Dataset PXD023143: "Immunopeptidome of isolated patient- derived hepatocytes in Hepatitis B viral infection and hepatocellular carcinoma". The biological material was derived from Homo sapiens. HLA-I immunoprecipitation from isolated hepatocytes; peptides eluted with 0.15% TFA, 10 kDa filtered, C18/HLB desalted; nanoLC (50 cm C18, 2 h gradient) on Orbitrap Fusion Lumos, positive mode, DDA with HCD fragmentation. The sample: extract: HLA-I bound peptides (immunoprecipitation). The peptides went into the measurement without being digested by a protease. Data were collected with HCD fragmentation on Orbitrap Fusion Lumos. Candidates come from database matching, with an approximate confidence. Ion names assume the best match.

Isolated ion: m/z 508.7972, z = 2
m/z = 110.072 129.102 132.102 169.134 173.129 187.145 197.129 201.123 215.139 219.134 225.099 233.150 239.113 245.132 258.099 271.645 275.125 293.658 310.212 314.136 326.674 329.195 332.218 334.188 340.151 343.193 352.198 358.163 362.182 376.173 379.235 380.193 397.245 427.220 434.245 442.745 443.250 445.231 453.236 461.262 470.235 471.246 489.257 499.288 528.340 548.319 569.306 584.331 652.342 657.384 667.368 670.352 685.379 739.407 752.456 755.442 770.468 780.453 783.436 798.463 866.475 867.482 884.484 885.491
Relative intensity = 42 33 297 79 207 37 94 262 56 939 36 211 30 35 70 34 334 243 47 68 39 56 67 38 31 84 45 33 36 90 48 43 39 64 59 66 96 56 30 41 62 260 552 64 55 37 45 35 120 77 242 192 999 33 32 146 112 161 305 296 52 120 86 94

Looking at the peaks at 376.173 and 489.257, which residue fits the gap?
For a gap of 113.084, the match is leucine or isoleucine (L/I), with residue mass 113.084.

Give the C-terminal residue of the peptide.
Leucine or isoleucine, symbol L/I.

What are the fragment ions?
imm. H (110.072); y1 (132.102); PV-CO internal (169.134); TI-CO internal (187.145); PV internal (197.129); y2-H2O (201.123); TI internal (215.139); y2 (219.134); HT internal (239.113); b4²⁺ (245.132); b2 (275.125); b5²⁺ (293.658); IPV internal (310.212); y3 (332.218); b6-H2O²⁺ (334.188); b6²⁺ (343.193); HTI internal (352.198); b3-H2O (358.163); b3 (376.173); PVIS internal (397.245); b8-H2O²⁺ (434.245); b8²⁺ (443.250); a4 (461.262); b4-H2O (471.246); b4 (489.257); y5 (528.340); a6 (657.384); b6-H2O (667.368); b6 (685.379); a7 (770.468); b7-H2O (780.453); b7 (798.463); b8-H2O (867.482); b8 (885.491)

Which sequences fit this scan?
HHTIPVISL
Probability correct: 99%